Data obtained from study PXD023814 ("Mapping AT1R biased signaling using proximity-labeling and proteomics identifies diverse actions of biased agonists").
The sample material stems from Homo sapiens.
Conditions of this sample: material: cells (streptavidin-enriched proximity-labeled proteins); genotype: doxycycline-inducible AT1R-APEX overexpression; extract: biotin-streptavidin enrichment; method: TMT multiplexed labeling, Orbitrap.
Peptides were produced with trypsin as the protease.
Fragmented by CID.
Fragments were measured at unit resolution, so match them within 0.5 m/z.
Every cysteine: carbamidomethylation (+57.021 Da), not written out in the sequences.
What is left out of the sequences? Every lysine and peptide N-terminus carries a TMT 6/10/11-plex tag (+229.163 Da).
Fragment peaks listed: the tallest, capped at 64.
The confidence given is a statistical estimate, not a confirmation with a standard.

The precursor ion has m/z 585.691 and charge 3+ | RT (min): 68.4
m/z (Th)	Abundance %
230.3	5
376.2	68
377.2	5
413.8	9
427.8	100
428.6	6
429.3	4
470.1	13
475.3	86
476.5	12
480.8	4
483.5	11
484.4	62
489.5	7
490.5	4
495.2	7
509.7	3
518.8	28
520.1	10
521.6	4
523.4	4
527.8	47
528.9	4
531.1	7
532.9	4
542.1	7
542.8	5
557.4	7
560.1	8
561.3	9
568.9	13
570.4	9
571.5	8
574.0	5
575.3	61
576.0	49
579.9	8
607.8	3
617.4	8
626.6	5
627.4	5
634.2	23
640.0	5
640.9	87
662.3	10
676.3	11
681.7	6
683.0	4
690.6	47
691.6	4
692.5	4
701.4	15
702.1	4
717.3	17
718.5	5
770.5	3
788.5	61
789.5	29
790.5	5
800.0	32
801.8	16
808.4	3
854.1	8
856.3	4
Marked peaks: 376.2: y1 +K | 475.3: y2 +V | 701.4: y4 +LL | 788.5: y5 +S | 520.1: y7++ +HI | 717.3: b4 | 427.8: b5++ +H | 484.4: b6++ +I | 527.8: b7++ +S | 690.6: b10++ +LLV | 570.4: y3-H2O | 770.5: y5-H2O | 518.8: b7-H2O++ | 561.3: a3 | 640.9: b9++ or y9++ | 377.2: y1 iso1 | 476.5: y2 iso1 | 789.5: y5 iso1
Top candidate: DMLQHISLLVK
Match confidence: almost certain
Monoisotopic mass: 1754.0530 Da | Protein: Carboxyl-terminal PDZ ligand of neuronal nitric oxide synthase protein (NOS1AP, O75052) | Order taken from the database: D1-Q4